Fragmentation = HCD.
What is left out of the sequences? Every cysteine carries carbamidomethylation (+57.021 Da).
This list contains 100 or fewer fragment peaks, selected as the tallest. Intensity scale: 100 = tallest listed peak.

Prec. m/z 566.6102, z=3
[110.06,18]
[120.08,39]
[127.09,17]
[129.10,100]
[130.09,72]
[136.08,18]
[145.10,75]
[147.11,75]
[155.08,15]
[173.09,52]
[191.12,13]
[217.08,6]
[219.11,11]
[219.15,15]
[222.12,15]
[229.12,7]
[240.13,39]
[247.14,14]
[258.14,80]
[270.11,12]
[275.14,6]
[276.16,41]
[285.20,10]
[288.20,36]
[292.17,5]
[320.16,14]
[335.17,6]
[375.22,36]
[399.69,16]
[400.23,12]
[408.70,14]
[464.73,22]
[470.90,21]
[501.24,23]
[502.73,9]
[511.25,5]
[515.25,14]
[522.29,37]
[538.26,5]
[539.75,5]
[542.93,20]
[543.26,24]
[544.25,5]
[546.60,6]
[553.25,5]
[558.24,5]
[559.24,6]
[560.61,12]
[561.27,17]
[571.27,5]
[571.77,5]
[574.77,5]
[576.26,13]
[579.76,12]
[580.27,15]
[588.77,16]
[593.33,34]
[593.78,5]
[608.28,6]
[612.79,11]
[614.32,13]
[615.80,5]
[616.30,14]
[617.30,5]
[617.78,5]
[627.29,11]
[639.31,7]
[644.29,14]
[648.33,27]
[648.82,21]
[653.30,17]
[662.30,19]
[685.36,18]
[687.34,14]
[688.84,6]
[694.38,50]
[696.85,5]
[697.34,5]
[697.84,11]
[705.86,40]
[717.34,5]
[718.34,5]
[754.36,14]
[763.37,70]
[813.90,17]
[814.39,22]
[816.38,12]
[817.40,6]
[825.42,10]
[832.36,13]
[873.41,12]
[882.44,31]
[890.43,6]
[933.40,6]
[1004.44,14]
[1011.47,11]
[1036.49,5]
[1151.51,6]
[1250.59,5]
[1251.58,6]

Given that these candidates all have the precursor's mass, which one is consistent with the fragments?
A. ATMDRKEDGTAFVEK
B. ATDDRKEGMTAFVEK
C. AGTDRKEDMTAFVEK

B fits best. Count the b and y ions that match: 15 for A, 23 for B and 15 for C.

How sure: very strong
Explained peaks: 129.10 y1-H2O, 258.14 y2-H2O, 145.10 a2, 147.11 y1, 130.09 y1-NH3, 763.37 y13²⁺, 173.09 b2, 694.38 y6, 276.16 y2, 705.86 y12²⁺, 120.08 imm. F, 522.29 y4, 375.22 y3, 593.33 y5, 882.44 y8, 543.26 y14³⁺ isotope, 470.90 y12³⁺, 542.93 y14³⁺, 662.30 b12²⁺, 813.90 y14²⁺, 653.30 b12-H2O²⁺, 588.77 b11²⁺, 399.69 b7-H2O²⁺, 155.08 b2-H2O, 219.15 internal-FV-CO, 247.14 internal-FV, 408.70 b7²⁺, 320.16 internal-TAF, 1004.44 b9, 687.34 b6, 515.25 internal-DDRK, 754.36 y13-H2O²⁺, 191.12 internal-AF-CO, 579.76 b11-H2O²⁺, 400.23 internal-DRK, 560.61 precursor-H2O³⁺, 270.11 b3-H2O, 816.38 b7, 873.41 b8, 219.11 internal-AF, 1011.47 y9, 285.20 internal-RK, 825.42 y7, 502.73 b9²⁺, 229.12 internal-VE, 559.24 b5, 335.17 b6-H2O²⁺, 217.08 internal-TD, 696.85 y12-H2O²⁺, 553.25 b10²⁺, 544.25 b10-H2O²⁺, 697.34 y12-NH3²⁺